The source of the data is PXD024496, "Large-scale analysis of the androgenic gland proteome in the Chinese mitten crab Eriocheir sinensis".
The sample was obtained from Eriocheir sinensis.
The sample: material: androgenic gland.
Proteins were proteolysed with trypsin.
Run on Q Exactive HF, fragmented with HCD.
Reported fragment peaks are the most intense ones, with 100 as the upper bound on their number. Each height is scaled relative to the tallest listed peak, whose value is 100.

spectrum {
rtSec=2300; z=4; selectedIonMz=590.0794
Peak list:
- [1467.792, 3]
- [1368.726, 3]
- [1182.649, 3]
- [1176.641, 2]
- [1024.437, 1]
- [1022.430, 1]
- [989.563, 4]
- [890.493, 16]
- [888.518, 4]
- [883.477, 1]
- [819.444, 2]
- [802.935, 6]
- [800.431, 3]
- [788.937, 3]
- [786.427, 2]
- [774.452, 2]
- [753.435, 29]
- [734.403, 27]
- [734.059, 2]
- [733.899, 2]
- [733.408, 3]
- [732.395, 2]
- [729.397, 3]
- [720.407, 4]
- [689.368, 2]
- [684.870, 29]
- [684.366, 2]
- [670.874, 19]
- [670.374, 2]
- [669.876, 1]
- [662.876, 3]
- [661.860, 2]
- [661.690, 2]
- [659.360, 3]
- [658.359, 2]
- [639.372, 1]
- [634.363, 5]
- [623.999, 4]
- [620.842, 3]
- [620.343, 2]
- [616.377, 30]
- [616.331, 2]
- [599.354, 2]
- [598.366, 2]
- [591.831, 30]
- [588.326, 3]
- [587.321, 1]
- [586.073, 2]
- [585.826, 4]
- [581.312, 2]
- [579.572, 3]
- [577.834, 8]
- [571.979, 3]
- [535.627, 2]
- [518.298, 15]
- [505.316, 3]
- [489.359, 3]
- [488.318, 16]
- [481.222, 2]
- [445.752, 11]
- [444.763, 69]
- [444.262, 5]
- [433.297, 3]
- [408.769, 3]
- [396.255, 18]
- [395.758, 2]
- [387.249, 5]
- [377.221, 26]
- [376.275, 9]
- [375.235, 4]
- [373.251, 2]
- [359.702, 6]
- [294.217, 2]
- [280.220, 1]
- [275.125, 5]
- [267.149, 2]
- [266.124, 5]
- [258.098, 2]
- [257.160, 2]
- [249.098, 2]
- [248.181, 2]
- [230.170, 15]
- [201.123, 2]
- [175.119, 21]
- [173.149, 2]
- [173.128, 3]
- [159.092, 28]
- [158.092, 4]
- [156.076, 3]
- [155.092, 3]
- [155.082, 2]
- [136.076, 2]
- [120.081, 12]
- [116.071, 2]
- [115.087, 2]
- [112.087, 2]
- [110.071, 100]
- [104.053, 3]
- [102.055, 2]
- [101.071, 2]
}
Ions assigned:
175.119: y1 +R
375.235: y3 +TV
488.318: y4 +L
616.377: y5 +Q
753.435: y6 +H
377.221: y6^2+
890.493: y7 +H
445.752: y7^2+
989.563: y8 +V
588.326: y9^2+ +W
661.860: y10^2+ +F
294.217: b1^2+ +[TMT6plex]-K[TMT6plex]
387.249: b3^2+ +GE
888.518: b4 +N[Deamidated]
444.763: b4^2+
518.298: b5^2+ +F
1182.649: b6 +F
591.831: b6^2+
1368.726: b7 +W
684.870: b7^2+
1467.792: b8 +V
734.403: b8^2+
802.935: b9^2+ +H
535.627: b9^3+
581.312: b10^3+ +H
623.999: b11^3+ +Q
661.690: b12^3+ +L
158.092: y1-NH3
257.160: y2-NH3
598.366: y5-H2O
599.354: y5-NH3
585.826: prec-NH3^4+
173.128: int TV-CO
201.123: int TV
266.124: int HQ
275.125: int HH
481.222: int FFW
101.071: immonium Q
102.055: immonium E
110.071: immonium H
112.087: immonium R-NH3
120.081: immonium F
159.092: immonium W
230.170: tag ion
586.073: prec-NH3^4+ iso1
Proposed sequence: [TMT6plex]-K[TMT6plex]GEN[Deamidated]FFWVHHQLTVR
Confidence in the match: 0.99
Monoisotopic mass: 2356.2846 Da; Mass error: +1.6 ppm; Share of listed intensity explained: 76%; Cleavages seen: 12 of 14; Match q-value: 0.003; Observed mass: 2356.288 Da